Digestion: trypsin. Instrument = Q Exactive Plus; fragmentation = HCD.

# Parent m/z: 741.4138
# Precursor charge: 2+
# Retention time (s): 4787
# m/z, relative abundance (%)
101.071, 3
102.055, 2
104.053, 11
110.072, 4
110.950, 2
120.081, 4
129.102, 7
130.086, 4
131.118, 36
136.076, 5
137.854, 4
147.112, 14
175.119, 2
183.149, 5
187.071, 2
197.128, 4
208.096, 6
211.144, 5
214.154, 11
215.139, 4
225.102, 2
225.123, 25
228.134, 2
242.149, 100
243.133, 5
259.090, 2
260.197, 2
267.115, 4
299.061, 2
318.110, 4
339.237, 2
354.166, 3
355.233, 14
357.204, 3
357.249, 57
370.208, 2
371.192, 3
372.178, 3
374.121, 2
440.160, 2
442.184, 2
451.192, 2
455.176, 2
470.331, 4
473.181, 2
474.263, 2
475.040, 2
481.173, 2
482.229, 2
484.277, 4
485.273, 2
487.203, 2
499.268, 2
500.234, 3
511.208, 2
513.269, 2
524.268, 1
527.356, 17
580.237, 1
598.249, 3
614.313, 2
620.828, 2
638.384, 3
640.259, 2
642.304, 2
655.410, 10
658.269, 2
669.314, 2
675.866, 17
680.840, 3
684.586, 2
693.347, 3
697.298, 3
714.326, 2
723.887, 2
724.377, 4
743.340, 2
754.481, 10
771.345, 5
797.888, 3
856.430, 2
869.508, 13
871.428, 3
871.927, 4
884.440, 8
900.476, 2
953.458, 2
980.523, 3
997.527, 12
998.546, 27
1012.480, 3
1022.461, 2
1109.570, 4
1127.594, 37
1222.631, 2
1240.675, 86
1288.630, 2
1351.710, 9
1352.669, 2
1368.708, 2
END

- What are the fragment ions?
  imm Q at 101.071 | imm E at 102.055 | y1-H2O at 129.102 | y1-NH3 at 130.086 | y1 at 147.112 | int(LP-CO) at 183.149 | int(LP) at 211.144 | a2 at 214.154 | int(LE-CO) at 215.139 | b2-NH3 at 225.123 | int(VQ) at 228.134 | b2 at 242.149 | int(LE) at 243.133 | int(EE) at 259.090 | y2 at 260.197 | y3-H2O at 339.237 | int(LEE-H2O) at 354.166 | b3 at 355.233 | y3 at 357.249 | int(QLE) at 371.192 | int(LEE) at 372.178 | int(EED) at 374.121 | y4 at 470.331 | b4 at 484.277 | int(LEED) at 487.203 | int(QLEE) at 500.234 | y5 at 527.356 | y6-NH3 at 638.384 | y6 at 655.410 | y12-H2O++ at 675.866 | y7 at 754.481 | y8 at 869.508 | y9 at 998.546 | y10 at 1127.594 | b11 at 1222.631 | y11 at 1240.675 | y12-NH3 at 1351.710

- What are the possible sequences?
  IQLEEDVQGLPIK
Assignment confidence: 99%
Other possibilities: -

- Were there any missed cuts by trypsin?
  Zero missed sites.

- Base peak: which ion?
  What appears at m/z 242.149 is b2, namely the first 2 residues (IQ), charge 1+.